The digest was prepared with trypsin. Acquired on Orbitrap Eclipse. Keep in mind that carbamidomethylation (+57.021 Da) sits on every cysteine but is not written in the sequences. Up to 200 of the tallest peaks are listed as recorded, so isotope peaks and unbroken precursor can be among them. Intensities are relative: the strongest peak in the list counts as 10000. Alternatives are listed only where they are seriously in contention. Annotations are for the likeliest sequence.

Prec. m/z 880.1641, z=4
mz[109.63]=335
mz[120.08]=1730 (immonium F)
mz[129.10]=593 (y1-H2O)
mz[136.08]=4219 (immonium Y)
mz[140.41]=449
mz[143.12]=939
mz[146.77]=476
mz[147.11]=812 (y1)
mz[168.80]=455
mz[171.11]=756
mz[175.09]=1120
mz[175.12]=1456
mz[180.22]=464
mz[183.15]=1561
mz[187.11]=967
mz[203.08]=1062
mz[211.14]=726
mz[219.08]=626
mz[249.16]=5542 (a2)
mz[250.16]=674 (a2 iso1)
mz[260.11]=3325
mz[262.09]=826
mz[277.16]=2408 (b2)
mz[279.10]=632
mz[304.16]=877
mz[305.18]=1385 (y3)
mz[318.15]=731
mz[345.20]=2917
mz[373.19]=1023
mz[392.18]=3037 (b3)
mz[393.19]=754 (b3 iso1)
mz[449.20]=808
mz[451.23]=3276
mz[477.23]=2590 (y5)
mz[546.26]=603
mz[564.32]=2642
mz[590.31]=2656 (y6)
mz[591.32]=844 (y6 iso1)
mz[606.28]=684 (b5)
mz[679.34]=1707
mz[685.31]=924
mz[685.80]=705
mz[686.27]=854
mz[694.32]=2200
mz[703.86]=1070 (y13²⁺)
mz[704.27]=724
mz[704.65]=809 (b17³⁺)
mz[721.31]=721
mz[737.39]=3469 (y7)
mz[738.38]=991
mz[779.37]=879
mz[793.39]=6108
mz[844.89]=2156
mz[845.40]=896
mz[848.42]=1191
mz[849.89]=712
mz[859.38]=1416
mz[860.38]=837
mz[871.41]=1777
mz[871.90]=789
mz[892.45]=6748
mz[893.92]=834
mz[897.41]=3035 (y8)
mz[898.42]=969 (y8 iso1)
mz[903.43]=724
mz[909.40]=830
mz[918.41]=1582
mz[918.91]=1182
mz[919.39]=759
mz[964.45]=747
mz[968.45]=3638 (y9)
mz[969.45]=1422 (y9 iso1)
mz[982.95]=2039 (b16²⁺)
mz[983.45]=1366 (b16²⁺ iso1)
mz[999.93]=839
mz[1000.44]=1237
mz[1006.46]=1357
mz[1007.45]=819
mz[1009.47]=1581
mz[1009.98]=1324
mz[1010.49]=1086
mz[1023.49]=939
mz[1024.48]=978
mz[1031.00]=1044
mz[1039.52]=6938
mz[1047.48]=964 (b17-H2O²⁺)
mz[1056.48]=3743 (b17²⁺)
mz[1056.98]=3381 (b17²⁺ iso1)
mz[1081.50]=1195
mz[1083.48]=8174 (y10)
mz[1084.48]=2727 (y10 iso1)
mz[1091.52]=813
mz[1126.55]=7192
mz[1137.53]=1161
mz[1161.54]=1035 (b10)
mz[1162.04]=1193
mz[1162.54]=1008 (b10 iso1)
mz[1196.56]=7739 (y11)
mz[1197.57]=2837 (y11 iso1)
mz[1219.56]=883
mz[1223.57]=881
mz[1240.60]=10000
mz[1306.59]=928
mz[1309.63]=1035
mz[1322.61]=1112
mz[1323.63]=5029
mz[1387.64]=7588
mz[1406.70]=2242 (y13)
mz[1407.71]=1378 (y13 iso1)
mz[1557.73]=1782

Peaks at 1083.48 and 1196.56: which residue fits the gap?
The match is leucine or isoleucine (L/I): gap 113.08, residue mass 113.08.

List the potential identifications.
IYDVDANEQLHKFEFDM[+15.9949]PLLDACFLGDSAK
How sure: 0.99

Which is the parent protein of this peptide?
Mitotic checkpoint protein, BUB3 family protein (TGME49_245470, A0A125YYJ8), residues 38 to 67.

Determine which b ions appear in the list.
b2, b3, b5, b10, b16 and b17.